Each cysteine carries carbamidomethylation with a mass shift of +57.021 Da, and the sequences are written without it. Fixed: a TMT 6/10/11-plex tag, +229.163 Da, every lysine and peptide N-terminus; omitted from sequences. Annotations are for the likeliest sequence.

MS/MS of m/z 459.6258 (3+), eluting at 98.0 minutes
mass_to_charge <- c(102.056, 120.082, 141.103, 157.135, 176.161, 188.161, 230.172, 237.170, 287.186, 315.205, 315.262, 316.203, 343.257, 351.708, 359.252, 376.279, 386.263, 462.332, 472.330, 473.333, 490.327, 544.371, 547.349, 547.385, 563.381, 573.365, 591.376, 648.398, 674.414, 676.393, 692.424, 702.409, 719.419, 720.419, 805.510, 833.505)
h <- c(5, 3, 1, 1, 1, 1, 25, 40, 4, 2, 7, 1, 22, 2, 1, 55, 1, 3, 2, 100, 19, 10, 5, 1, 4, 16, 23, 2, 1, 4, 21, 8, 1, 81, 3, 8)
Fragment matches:
473.33  y2
720.42  b4
376.28  y1
237.17  y2^2
230.17  intact tag
591.38  b3
343.26  b1
692.42  a4
490.33  b2
573.37  b3-H2O
544.37  y3
702.41  b4-H2O
833.51  b5
315.26  a1
102.06  imm(E)
563.38  a3
805.51  a5
462.33  a2
120.08  imm(F)
359.25  y1-NH3
Top hit: LFTEIAPK - 0.99
Chemical formula: C60[13C]8H111N11[15N]2O16
Theoretical neutral mass: 1375.8481 Da
Error: +5.4 ppm
Bond coverage: 7 of 7
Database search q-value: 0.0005
Protein's organism: Desulfitobacterium hafniense
Residues whose order the peaks leave open: none

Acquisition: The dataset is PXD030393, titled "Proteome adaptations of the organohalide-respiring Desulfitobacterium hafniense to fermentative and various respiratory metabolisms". The sample material stems from Desulfitobacterium hafniense DCB-2. Sample details: strain: DCB-2; material: cells; extract: OFF-Gel peptide fraction; fraction: 05. Protease for the digest: trypsin. Fragment spectra were generated by HCD and measured on Orbitrap Fusion Lumos.